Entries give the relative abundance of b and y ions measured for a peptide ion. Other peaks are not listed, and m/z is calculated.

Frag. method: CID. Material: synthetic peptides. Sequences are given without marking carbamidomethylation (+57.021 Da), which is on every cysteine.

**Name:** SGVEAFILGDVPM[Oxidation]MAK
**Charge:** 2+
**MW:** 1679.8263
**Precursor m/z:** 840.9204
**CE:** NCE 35
#mz  INTENSITY  Annotation
864.395  100.0  y8
593.279  82.8  y5
817.445  61.0  b8
1088.562  57.7  b11
977.479  41.1  y9
1090.563  32.5  y10
807.374  31.4  y7
704.361  25.2  b7
692.347  18.0  y6
591.277  16.7  b6
1534.728  16.2  b15
989.494  14.7  b10
874.467  13.6  b9
797.404  12.9  y15 2+
1237.632  11.9  y11
719.359  8.7  y13 2+
1463.691  6.7  b14
654.838  6.1  y12 2+
1308.669  5.6  y12
444.209  4.5  b5
1332.650  3.6  b13
373.172  3.4  b4
349.190  3.2  y3
1437.712  2.5  y13
496.226  2.3  y4
619.320  2.1  y11 2+
1185.615  2.1  b12
489.243  1.3  y9 2+
244.129  1.1  b3
1536.780  0.7  y14
//

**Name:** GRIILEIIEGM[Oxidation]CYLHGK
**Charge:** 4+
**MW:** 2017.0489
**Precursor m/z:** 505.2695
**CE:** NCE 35
#mz  INTENSITY  Annotation
612.281  100.0  y10 2+
555.739  52.2  y9 2+
398.258  51.8  b7 2+
446.218  50.4  y11 3+
668.823  47.2  y11 2+
408.523  44.6  y10 3+
491.218  40.6  y8 2+
682.425  27.3  b6
341.716  24.6  b6 2+
733.344  20.2  y12 2+
795.509  20.0  b7
440.298  16.9  b4
602.316  12.0  y15 3+
519.321  11.4  b9 2+
553.382  11.3  b5
327.814  10.0  y8 3+
277.195  9.9  b5 2+
489.232  9.7  y12 3+
526.927  6.2  y13 3+
389.189  5.6  y6 2+
701.365  5.4  b12 2+
462.707  4.6  y7 2+
547.832  3.4  b10 2+
370.828  3.0  y9 3+
654.350  2.0  y16 3+
454.277  2.0  y4
624.655  1.8  b16 3+
206.452  1.7  y5 3+
789.886  1.6  y13 2+
777.371  1.4  y6
617.341  1.3  y5
924.407  1.2  y7
621.350  1.0  b11 2+
908.593  1.0  b8
259.795  0.9  y6 3+
171.100  0.6  y3 2+
204.134  0.5  y2
214.130  0.5  b2
846.428  0.4  y14 2+
220.653  0.4  b4 2+
309.174  0.4  y5 2+
839.439  0.4  b14 2+
981.428  0.3  y8
147.113  0.3  y1
902.970  0.1  y15 2+
1110.471  0.1  y9
1223.555  0.1  y10
936.479  0.1  b16 2+
1241.692  0.1  b11
164.111  0.1  b3 2+
1037.635  0.1  b9
//

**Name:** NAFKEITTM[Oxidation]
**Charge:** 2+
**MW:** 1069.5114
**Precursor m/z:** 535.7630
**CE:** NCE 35
#mz  INTENSITY  Annotation
885.439  100.0  y7
703.377  69.3  b6
368.149  52.4  y3
738.370  50.2  y6
905.473  35.9  b8
333.156  34.2  b3
804.425  30.8  b7
461.251  28.7  b4
267.101  25.5  y2
186.087  20.2  b2
166.053  16.9  y1
610.275  13.0  y5
478.742  9.8  y8 2+
481.233  6.9  y4
443.223  6.4  y7 2+
590.293  5.6  b5
453.240  2.0  b8 2+
956.476  0.8  y8
231.129  0.6  b4 2+
352.192  0.1  b6 2+
//

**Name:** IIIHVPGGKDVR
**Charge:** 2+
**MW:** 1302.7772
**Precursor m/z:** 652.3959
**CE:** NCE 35
#mz  INTENSITY  Annotation
728.405  100.0  y7
576.387  52.5  b5
1030.604  42.7  b10
274.187  37.6  y2
539.312  17.9  y10 2+
827.473  15.8  y8
477.318  14.7  b4
482.770  9.6  y9 2+
964.532  8.5  y9
595.854  3.6  y11 2+
631.352  3.3  y6
673.440  3.1  b6
227.175  2.1  b2
1077.616  2.0  y10
730.461  1.8  b7
1129.673  1.6  b11
389.214  1.3  y3
574.331  1.2  y5
915.577  1.2  b9
565.340  1.2  b11 2+
364.706  1.1  y7 2+
787.482  0.8  b8
414.240  0.7  y8 2+
517.309  0.6  y4
340.259  0.6  b3
458.292  0.4  b9 2+
394.245  0.3  b8 2+
1190.700  0.1  y11
337.223  0.1  b6 2+
//

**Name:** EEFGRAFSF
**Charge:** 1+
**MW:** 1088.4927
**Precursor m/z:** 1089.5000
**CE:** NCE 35
#mz  INTENSITY  Annotation
831.415  100.0  y7
960.457  39.9  y8
924.421  25.9  b8
619.283  14.9  b5
684.346  8.3  y6
837.389  6.9  b7
627.325  4.5  y5
690.321  4.2  b6
463.182  1.1  b4
406.161  0.5  b3
471.224  0.4  y4
400.187  0.3  y3
//

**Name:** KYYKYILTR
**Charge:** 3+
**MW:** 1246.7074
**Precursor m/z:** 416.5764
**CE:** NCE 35
#mz  INTENSITY  Annotation
389.251  100.0  y3
560.313  84.1  y8 2+
502.335  40.5  y4
175.119  35.7  y1
478.782  26.6  y7 2+
583.324  19.3  b4
276.167  17.9  y2
665.398  17.5  y5
333.203  14.2  y5 2+
397.250  14.1  y6 2+
292.166  11.9  b2
373.697  10.9  b5 2+
430.239  9.9  b6 2+
455.229  7.9  b3
251.671  6.1  y4 2+
793.493  4.3  y6
486.781  3.8  b7 2+
746.387  2.0  b5
195.129  0.9  y3 2+
859.471  0.4  b6
956.556  0.4  y7
228.118  0.1  b3 2+
//

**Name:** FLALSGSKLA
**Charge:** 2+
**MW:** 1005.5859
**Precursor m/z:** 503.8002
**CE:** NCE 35
#mz  INTENSITY  Annotation
459.276  100.0  b9 2+
445.281  82.5  b4
746.441  71.7  y8
804.461  62.3  b8
562.320  61.3  y6
475.287  35.3  y5
261.160  28.9  b2
332.197  28.4  b3
402.734  25.5  b8 2+
675.404  24.7  y7
917.545  21.5  b9
532.313  15.3  b5
676.366  9.5  b7
203.139  9.4  y2
418.266  7.8  y4
331.234  3.6  y3
589.334  3.0  b6
373.724  2.8  y8 2+
859.525  1.2  y9
430.266  0.5  y9 2+
338.205  0.2  y7 2+
//